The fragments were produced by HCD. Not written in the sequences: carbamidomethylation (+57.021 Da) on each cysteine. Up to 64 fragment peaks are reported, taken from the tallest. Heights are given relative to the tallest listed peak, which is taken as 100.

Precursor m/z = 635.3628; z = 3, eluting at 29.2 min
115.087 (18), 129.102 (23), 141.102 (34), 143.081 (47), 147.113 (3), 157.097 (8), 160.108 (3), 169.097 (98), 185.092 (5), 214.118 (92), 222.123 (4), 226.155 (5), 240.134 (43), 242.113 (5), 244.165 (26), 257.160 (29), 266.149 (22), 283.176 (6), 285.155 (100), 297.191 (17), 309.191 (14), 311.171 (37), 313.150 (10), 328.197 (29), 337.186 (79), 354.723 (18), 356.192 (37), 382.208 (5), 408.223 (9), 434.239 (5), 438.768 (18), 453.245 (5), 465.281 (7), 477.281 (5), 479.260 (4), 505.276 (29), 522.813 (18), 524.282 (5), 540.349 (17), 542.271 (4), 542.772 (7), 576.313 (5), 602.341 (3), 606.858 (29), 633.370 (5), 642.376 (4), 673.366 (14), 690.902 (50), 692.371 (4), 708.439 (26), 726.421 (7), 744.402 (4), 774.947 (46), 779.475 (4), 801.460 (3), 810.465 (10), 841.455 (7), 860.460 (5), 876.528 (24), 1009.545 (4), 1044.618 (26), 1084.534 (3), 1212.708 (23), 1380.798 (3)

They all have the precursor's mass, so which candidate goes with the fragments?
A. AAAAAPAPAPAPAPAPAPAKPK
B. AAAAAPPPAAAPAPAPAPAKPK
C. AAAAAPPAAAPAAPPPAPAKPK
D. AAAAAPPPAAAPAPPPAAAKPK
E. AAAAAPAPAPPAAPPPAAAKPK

Candidate A, AAAAAPAPAPAPAPAPAPAKPK.

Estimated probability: 0.99
Identified fragments:
m/z 115.087: a2
m/z 129.102: y1-H2O
m/z 141.102: internal-AP-CO
m/z 143.081: b2
m/z 147.113: y1
m/z 169.097: internal-AP
m/z 214.118: b3
m/z 226.155: y2-H2O
m/z 240.134: internal-AAP
m/z 244.165: y2
m/z 257.160: a4
m/z 266.149: internal-PAP
m/z 285.155: b4
m/z 297.191: internal-PAK
m/z 311.171: internal-AAAP
m/z 328.197: a5
m/z 337.186: internal-APAP
m/z 354.723: y7++
m/z 356.192: b5
m/z 434.239: internal-PAPAP
m/z 438.768: y9++
m/z 453.245: b6
m/z 465.281: internal-PAPAK
m/z 505.276: internal-PAPAPA
m/z 522.813: y11++
m/z 524.282: b7
m/z 540.349: y5
m/z 606.858: y13++
m/z 642.376: y14++
m/z 690.902: y15++
m/z 692.371: b9
m/z 708.439: y7
m/z 726.421: y16++
m/z 774.947: y17++
m/z 779.475: y8
m/z 810.465: y18++
m/z 860.460: b11
m/z 876.528: y9
m/z 1044.618: y11
m/z 1212.708: y13
m/z 1380.798: y15